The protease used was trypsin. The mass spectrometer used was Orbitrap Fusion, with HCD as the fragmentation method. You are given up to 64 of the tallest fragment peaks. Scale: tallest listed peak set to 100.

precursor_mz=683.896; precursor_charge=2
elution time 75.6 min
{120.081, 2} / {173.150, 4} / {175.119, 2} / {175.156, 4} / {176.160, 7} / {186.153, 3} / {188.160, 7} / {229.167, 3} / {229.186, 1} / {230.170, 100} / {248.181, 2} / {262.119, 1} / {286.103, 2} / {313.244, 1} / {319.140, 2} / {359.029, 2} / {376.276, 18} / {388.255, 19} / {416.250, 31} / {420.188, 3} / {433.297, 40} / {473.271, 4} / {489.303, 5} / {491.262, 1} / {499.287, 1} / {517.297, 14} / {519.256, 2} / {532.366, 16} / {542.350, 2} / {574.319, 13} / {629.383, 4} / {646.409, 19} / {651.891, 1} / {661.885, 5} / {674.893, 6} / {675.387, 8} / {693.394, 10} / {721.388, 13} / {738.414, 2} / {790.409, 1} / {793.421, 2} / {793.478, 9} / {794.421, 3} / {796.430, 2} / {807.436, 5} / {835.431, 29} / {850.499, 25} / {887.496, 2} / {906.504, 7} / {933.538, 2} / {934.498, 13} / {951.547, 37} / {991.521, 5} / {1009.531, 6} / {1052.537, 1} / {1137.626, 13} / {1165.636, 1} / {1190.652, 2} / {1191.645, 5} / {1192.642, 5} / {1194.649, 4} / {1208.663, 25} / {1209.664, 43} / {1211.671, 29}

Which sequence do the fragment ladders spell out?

The neutral mass calculated from the precursor m/z 683.896 and charge 2+ is 1365.777 Da.

y ions in order from the C-terminus, measured from water plus a proton (19.018):
y1 376.276: +357.258 = K(+229.16)
y2 433.297: +57.021 = G
y3 532.366: +99.069 = V
y4 646.409: +114.043 = N
y5 793.478: +147.069 = F
y6 850.499: +57.021 = G
y7 951.547: +101.048 = T
From the last y ion up to MH+: 415.24 = W with the terminal +229.16

b ladder from the N-terminus, baseline proton = 1.007:
b1 416.250: +415.243 = W with the terminal +229.16
b2 517.297: +101.047 = T
b3 574.319: +57.022 = G
b4 721.388: +147.069 = F
b5 835.431: +114.043 = N
b6 934.498: +99.067 = V
b7 991.521: +57.023 = G
MH+ less water exceeds the last b ion by 357.25, corresponding to K(+229.16)

Match = [TMT6plex]-WTGFNVGK[TMT6plex], mass (calc.) = 1365.781 Da.

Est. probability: 0.99
Annotated peaks: imm(F) 120.081 | intact tag 230.170 | int(FN) 262.119 | int(GFN) 319.140 | y1 376.276 | a1 388.255 | b1 416.250 | int(TGFN) 420.188 | y2 433.297 | a2 489.303 | b2-H2O 499.287 | b2 517.297 | y3 532.366 | b3 574.319 | y4-NH3 629.383 | y4 646.409 | prec-H2O^2+ 674.893 | prec-NH3^2+ 675.387 | a4 693.394 | b4 721.388 | y5 793.478 | a5 807.436 | b5 835.431 | y6 850.499 | a6 906.504 | y7-H2O 933.538 | b6 934.498 | y7 951.547 | b7 991.521